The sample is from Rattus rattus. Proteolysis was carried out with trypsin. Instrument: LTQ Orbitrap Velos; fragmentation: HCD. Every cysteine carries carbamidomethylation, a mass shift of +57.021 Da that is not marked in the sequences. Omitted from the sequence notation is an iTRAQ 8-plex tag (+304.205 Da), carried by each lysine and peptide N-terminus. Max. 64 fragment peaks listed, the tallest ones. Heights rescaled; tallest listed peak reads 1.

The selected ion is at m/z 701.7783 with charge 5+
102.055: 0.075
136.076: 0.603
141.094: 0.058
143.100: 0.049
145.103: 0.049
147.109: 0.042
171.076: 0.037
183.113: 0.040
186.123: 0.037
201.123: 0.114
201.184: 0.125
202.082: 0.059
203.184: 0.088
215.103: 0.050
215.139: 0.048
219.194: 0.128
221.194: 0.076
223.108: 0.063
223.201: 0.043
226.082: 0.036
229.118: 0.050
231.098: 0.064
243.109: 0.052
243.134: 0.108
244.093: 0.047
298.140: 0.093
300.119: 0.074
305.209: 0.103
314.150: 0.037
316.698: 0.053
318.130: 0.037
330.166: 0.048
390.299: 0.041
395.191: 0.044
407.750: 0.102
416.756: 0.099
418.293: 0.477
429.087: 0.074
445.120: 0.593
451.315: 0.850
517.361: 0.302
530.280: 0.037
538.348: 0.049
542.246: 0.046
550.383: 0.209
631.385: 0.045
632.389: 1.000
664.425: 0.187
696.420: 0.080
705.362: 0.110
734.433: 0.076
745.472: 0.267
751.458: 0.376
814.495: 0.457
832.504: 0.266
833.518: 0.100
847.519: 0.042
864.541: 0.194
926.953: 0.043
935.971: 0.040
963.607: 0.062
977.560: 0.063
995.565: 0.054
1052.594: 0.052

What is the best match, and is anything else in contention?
{"LVDISYGGENGFNQAIELSTEVLSNVK": "99%"}

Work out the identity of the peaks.
y1 = 451.315, y2 = 550.383, y3 = 664.425, y4 = 751.458, y5 = 864.541, y6 = 963.607, b1 = 418.293, b2 = 517.361, b3 = 632.389, b4 = 745.472, b5 = 832.504, b6 = 995.565, b7 = 1052.594, y4-NH3 = 734.433, y5-NH3 = 847.519, b5-H2O = 814.495, b6-H2O = 977.560, a1 = 390.299, int. IS-H2O = 183.113, int. IS = 201.123, int. SN = 202.082, int. VD = 215.103, int. IE-CO = 215.139, int. EN-H2O = 226.082, int. DI = 229.118, int. TE = 231.098, int. NQ = 243.109, int. IE = 243.134, int. EN = 244.093, int. STE-H2O = 300.119, int. STE = 318.130, int. ELS = 330.166, imm(E) = 102.055, imm(Y) = 136.076, intact tag = 305.209, b5 iso1 = 833.518

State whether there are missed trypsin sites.
Missed cleavages: none.